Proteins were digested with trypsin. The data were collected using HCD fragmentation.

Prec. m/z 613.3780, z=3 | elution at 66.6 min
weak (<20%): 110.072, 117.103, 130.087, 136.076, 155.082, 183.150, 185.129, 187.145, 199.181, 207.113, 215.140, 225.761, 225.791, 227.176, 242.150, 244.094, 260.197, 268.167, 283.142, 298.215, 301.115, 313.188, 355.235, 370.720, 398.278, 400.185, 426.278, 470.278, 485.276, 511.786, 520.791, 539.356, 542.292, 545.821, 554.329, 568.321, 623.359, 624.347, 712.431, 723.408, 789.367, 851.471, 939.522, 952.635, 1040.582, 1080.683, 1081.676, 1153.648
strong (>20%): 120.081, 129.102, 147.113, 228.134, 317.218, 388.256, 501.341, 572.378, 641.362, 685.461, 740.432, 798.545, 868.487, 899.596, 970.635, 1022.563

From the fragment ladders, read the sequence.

With m/z 613.3780 and charge 3+, the precursor has a neutral mass of 1837.112 Da.

Reading the y ions from the C-terminus, with water plus a proton (19.018) as the start:
y1 147.113: +128.095 = K
y2 260.197: +113.084 = L/I
y3 317.218: +57.021 = G
y4 388.256: +71.038 = A
y5 501.341: +113.085 = L/I
y6 572.378: +71.037 = A
y7 685.461: +113.083 = L/I
y8 798.545: +113.084 = L/I
y9 899.596: +101.051 = T
y10 970.635: +71.039 = A
Mass difference, last y ion to MH+: 867.48 = a gap, left open

b ions in order from the N-terminus, measured from a proton (1.007):
b? 485.276: +484.269 = a gap, left open
b? 542.292: +57.016 = G
b? 641.362: +99.070 = V
b? 740.432: +99.070 = V
b? 868.487: +128.055 = Q
b? 939.522: +71.035 = A
b? 1040.582: +101.060 = T
b? 1153.648: +113.066 = L/I

From these steps alone: <gap 484.269>GVVQATLLALAGLK. Read L as L or I.

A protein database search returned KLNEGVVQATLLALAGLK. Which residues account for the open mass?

484.269: KLNE, 484.265 by calculation
The peptide's calculated mass is 1837.104 Da.

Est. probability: 99%
Matched peaks:
685.461: y7
641.362: b6
572.378: y6
740.432: b7
129.102: y1-H2O
798.545: y8
501.341: y5
899.596: y9
388.256: y4
317.218: y3
970.635: y10
228.134: LN internal
1022.563: b10-H2O
868.487: b8
147.113: y1
187.145: TL-CO internal
939.522: b9
215.140: TL internal
542.292: b5
1040.582: b10
313.188: ALAG internal
400.185: NEGV internal
511.786: b10-H2O(2+)
370.720: b7(2+)
130.087: y1-NH3
623.359: b6-H2O
242.150: LAG internal
298.215: LLA internal
520.791: b10(2+)
260.197: y2
199.181: LL-CO internal
568.321: b11-H2O(2+)
1153.648: b11
244.094: NE internal
723.408: b7-NH3
485.276: b4
227.176: LL internal
301.115: NEG internal
1080.683: y11-H2O
851.471: b8-NH3
355.235: LAGL internal
185.129: LA internal